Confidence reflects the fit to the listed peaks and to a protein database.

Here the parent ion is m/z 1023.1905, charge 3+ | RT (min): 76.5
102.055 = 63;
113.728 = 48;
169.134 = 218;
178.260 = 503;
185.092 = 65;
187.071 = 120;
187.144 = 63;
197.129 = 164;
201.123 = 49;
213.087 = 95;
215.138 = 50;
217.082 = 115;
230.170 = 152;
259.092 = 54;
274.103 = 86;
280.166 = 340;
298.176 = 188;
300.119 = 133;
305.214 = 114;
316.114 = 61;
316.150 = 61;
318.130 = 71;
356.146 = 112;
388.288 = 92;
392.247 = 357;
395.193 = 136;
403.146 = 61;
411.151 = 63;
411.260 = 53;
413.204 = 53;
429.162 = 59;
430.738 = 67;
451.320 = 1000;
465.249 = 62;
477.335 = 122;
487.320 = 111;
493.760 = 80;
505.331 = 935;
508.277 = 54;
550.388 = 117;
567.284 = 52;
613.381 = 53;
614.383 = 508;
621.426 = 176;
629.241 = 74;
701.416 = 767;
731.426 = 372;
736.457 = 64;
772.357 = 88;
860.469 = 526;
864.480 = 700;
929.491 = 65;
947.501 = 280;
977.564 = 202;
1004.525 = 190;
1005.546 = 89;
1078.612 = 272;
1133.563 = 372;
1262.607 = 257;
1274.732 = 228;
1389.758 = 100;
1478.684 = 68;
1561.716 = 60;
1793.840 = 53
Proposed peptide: [+304.2071]-SLPEESGEETDTVDPVTLYSYK[+304.2071]
Estimated probability: 99%
PTMs: a TMTpro tag on the N-terminus and a TMTpro tag on K22
Chemical formula: C123[13C]14H213N25[15N]4O49
Error: +2.6 ppm
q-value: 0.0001
Source protein: Inter-alpha-trypsin inhibitor heavy chain H2 (Itih2, Q61703)
Position in protein: 55-76
Neutral mass: 3066.550 Da
Residues whose order the peaks leave open: P3-E4, T10-D11, T12-V13, P15-V16
Explained peaks:
102.055 = 63 <E immonium>;
113.728 = 48 <?>;
169.134 = 218 <int(PV-CO)>;
178.260 = 503 <?>;
185.092 = 65 <int(DP-CO)>;
187.071 = 120 <int(GE)>;
187.144 = 63 <int(TL-CO)>;
197.129 = 164 <int(PV)>;
201.123 = 49 <int(TV)>;
213.087 = 95 <int(DP)>;
215.138 = 50 <int(TL)>;
217.082 = 115 <int(ES)>;
230.170 = 152 <?>;
259.092 = 54 <int(EE)>;
274.103 = 86 <int(ESG)>;
280.166 = 340 <int(PVT-H2O)>;
298.176 = 188 <int(PVT)>;
300.119 = 133 <int(TDT-H2O)>;
305.214 = 114 <intact tag>;
316.114 = 61 <int(GEE)>;
316.150 = 61 <int(DTV)>;
318.130 = 71 <int(TDT)>;
356.146 = 112 <int(PEE)>;
388.288 = 92 <?>;
392.247 = 357 <b1>;
395.193 = 136 <?>;
403.146 = 61 <int(EESG)>;
411.151 = 63 <?>;
411.260 = 53 <int(PVTL)>;
413.204 = 53 <int(TVDP)>;
429.162 = 59 <?>;
430.738 = 67 <?>;
451.320 = 1000 <y1>;
465.249 = 62 <?>;
477.335 = 122 <a2>;
487.320 = 111 <b2-H2O>;
493.760 = 80 <?>;
505.331 = 935 <b2>;
508.277 = 54 <?>;
550.388 = 117 <?>;
567.284 = 52 <?>;
613.381 = 53 <?>;
614.383 = 508 <y2>;
621.426 = 176 <?>;
629.241 = 74 <int(PEESGE)>;
701.416 = 767 <y3>;
731.426 = 372 <b4>;
736.457 = 64 <?>;
772.357 = 88 <?>;
860.469 = 526 <b5>;
864.480 = 700 <y4>;
929.491 = 65 <b6-H2O>;
947.501 = 280 <b6>;
977.564 = 202 <y5>;
1004.525 = 190 <b7>;
1005.546 = 89 <?>;
1078.612 = 272 <y6>;
1133.563 = 372 <b8>;
1262.607 = 257 <b9>;
1274.732 = 228 <y8>;
1389.758 = 100 <y9>;
1478.684 = 68 <b11>;
1561.716 = 60 <b12-H2O>;
1793.840 = 53 <b14>

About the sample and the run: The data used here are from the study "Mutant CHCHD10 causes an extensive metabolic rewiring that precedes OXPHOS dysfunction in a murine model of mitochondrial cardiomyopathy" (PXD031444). The sample analysed here came from Mus musculus. Recorded for this sample: material: heart. Proteolytic enzyme: trypsin. The measurements used Orbitrap Fusion Lumos as the mass spectrometer and HCD for fragmentation.